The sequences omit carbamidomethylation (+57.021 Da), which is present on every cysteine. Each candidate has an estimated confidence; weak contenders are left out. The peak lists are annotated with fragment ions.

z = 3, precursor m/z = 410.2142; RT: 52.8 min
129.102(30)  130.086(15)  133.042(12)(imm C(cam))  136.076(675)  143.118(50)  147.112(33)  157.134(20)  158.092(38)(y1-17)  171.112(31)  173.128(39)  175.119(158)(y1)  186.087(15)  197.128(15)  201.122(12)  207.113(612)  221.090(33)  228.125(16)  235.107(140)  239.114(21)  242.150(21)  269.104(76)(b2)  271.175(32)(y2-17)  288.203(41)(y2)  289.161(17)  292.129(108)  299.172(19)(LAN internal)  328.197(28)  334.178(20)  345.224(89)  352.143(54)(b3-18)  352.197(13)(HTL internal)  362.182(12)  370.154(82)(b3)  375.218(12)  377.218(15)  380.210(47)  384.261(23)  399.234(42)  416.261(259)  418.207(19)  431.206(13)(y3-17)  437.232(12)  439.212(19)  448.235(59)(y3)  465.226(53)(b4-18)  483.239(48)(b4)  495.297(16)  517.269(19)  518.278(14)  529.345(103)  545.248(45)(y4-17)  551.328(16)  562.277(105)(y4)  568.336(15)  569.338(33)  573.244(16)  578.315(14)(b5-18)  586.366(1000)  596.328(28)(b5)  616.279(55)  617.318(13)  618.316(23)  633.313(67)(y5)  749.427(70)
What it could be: {"MHTLLANCLR": "99%"}
Modifications: only the fixed ones; Monoisotopic mass: 1227.6216 Da; Backbone bonds with an ion: 8 of 9; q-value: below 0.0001; Observed mass: 1227.621 Da
Probably mixed in: AYGLAGLR, 2+, precursor 410.74. Ions: 235.107 b2, 292.129 b3, 345.224 y3, 416.261 y4, 529.345 y5, 586.366 y6, 749.427 y7

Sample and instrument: The specimen is from Cupriavidus metallidurans CH34. Sample conditions: medium: Tris-buffered mineral salt medium with sodium gluconate. Digested with trypsin. For these measurements the instrument was Orbitrap Exploris 480 and fragmentation was done by HCD.